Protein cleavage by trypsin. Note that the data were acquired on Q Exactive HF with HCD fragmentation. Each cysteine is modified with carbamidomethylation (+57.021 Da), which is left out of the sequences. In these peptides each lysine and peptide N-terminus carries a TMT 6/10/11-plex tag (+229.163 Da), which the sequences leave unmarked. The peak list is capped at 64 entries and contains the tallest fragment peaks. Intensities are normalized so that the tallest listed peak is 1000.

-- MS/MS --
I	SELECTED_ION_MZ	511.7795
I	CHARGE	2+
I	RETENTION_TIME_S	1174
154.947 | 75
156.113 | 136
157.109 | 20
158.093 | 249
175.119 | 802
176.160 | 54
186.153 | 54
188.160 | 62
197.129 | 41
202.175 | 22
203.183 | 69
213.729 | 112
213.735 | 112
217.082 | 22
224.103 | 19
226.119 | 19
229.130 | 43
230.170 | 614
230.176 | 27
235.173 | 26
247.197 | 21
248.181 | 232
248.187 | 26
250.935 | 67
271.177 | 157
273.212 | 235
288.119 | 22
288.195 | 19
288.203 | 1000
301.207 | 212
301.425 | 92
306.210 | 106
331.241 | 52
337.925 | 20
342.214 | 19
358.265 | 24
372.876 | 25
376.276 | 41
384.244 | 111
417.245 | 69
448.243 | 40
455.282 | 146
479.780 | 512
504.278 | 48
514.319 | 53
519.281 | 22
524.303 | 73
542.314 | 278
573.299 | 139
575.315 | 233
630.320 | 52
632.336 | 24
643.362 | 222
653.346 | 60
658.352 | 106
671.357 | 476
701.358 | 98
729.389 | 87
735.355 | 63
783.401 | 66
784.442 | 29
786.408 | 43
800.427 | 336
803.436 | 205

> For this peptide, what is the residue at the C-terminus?
The residue is arginine (R).

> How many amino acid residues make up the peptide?
Its length is 7 residues.

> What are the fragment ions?
y(1) 175.119; y(2) 288.203; y(3) 417.245; y(4) 504.278; y(5) 575.315; b(1) 301.207; b(2) 448.243; b(3) 519.281; b(5) 735.355; y(1)-H2O 157.109; y(1)-NH3 158.093; y(2)-NH3 271.177; y(6)-CH4SO 658.352; b(2)-CH4SO 384.244; b(3)-CH4SO 455.282; b(4)-CH4SO 542.314; b(5)-CH4SO 671.357; b(6)-CH4SO 784.442; a(1) 273.212; precursor-CH4SO++ 479.780; internal ASE 288.119; tag ion 230.170

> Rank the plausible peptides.
AM[Oxidation]ASELR 99%

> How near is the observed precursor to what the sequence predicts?
Expected m/z 511.7787; deviation +1.5 ppm.